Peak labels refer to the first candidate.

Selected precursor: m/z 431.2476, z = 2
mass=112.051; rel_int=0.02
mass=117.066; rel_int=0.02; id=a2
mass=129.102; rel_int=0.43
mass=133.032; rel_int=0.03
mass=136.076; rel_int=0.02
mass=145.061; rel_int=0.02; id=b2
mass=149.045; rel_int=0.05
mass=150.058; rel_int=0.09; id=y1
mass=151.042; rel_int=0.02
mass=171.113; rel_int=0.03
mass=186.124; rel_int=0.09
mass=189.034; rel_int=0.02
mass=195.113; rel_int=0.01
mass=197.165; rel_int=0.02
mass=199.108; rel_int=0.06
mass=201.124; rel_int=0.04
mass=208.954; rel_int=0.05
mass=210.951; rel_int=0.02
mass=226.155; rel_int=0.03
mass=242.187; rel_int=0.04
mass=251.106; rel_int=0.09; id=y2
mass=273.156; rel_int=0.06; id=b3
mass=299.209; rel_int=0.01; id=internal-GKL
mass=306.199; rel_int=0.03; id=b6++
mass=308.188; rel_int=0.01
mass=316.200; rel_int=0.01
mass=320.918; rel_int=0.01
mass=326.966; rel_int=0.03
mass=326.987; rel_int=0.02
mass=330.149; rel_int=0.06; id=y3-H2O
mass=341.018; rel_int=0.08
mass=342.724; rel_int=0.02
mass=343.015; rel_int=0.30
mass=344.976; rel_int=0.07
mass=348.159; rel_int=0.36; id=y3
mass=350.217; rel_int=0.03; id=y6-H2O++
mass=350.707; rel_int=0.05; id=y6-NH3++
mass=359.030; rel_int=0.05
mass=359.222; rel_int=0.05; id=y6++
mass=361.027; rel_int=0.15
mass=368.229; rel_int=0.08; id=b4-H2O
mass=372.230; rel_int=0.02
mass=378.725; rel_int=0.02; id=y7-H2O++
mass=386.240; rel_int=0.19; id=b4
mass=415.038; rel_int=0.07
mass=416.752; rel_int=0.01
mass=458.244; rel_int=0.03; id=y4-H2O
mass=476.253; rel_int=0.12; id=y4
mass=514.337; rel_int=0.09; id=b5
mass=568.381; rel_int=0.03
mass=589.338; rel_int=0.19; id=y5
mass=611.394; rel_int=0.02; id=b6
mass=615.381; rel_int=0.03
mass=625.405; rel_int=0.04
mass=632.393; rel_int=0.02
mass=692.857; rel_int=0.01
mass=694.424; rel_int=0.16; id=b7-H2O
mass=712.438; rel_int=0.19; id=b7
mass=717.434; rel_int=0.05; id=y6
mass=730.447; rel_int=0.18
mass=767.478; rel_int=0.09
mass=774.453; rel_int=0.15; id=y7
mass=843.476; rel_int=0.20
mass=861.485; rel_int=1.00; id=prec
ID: SGKLKPTM
Est. probability: 99%
Alternative assignments: none close
Formula: C37H68N10O11S | Precursor mass error: +1.9 ppm | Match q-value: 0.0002 | From protein: Hydroxysteroid dehydrogenase-like protein 2 (HSDL2, Q6YN16) | Residues: 381-388 | Precursor neutral mass: 860.481 Da | Order not shown by the fragments: none

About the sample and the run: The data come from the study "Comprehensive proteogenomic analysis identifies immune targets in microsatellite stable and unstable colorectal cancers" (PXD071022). The sample analysed here came from Homo sapiens. Recorded for this sample: material: primary tumor tissue (colon); clinical group: colorectal signet ring cell carcinoma; extract: HLA class I peptides (W6/32 immunoprecipitation). Digestion protocol: none (no protease). Instrument | Orbitrap Ascend.